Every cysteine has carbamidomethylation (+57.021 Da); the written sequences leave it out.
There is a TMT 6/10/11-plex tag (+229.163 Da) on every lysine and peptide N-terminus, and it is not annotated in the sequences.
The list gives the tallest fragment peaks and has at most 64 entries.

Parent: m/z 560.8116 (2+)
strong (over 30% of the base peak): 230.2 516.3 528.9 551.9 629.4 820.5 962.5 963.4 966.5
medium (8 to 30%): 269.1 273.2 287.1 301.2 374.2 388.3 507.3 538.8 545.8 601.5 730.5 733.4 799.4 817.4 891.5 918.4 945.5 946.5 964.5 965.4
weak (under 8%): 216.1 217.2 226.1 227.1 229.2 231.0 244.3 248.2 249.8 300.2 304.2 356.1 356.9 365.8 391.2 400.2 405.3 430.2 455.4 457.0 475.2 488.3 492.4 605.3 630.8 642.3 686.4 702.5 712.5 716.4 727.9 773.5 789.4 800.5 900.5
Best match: ASQLTSER
Certainty: high
Molecular formula: C43[13C]4H82N13[15N]O17 | Precursor mass error: -0.0 ppm | Bond coverage: 7 of 7 | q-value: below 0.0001 | Measured neutral mass: 1119.609 Da
Labelled peaks: 273.2 (a1), 287.1 (y2-NH3), 301.2 (b1), 304.2 (y2), 374.2 (y3-NH3), 388.3 (b2), 391.2 (y3), 475.2 (y4-NH3), 488.3 (a3), 516.3 (b3), 551.9 (p-H2O^2+), 605.3 (y5), 629.4 (b4), 702.5 (a5), 712.5 (b5-H2O), 716.4 (y6-NH3), 730.5 (b5), 733.4 (y6), 799.4 (b6-H2O), 817.4 (b6), 820.5 (y7), 946.5 (b7)

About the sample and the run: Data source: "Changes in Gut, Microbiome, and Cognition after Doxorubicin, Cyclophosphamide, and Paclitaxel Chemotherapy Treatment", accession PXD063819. Source species: Mus musculus. Cleavage enzyme: trypsin. Measured on Orbitrap Eclipse. MS2 resolution: low (0.5 m/z tolerance).